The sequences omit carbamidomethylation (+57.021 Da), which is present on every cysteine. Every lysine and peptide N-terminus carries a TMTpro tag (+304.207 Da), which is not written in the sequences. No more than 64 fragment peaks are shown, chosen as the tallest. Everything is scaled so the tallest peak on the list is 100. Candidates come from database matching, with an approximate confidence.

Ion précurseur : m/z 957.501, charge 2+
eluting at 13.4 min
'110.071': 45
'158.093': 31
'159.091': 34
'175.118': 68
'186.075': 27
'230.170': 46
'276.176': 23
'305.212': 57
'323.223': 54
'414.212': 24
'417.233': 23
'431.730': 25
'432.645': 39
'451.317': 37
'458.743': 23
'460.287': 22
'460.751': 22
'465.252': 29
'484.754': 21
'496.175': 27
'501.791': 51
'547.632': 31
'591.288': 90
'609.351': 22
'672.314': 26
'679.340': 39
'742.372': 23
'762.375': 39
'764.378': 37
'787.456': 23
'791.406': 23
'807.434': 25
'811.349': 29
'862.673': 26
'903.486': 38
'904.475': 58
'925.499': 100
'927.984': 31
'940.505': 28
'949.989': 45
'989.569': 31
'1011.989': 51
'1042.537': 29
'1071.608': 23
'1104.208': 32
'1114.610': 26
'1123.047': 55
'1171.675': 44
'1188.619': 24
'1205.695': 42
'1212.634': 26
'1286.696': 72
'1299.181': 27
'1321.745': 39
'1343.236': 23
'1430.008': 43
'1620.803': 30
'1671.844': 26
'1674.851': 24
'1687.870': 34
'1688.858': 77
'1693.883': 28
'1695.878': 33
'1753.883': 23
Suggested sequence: CVDM[Oxidation]VVSELTATIR
Reliability: favoured, 65%
Fragment matches: 925.499 -> precursor-64(2+), 1286.696 -> y12-64, 175.118 -> y1, 305.212 -> cleaved tag, 1171.675 -> y11-64, 762.375 -> b4-64, 679.340 -> b3, 158.093 -> y1-17, 989.569 -> y9, 465.252 -> b1, 1071.608 -> y10-17, 460.287 -> y4

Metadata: The sample derives from Homo sapiens. Sample details: run type: fraction series; material: spinal cord tissue; extract: high-pH reversed-phase peptide fraction; fraction: 87. Proteins were subjected to digestion with trypsin. Which instrument and fragmentation? Orbitrap Astral and HCD.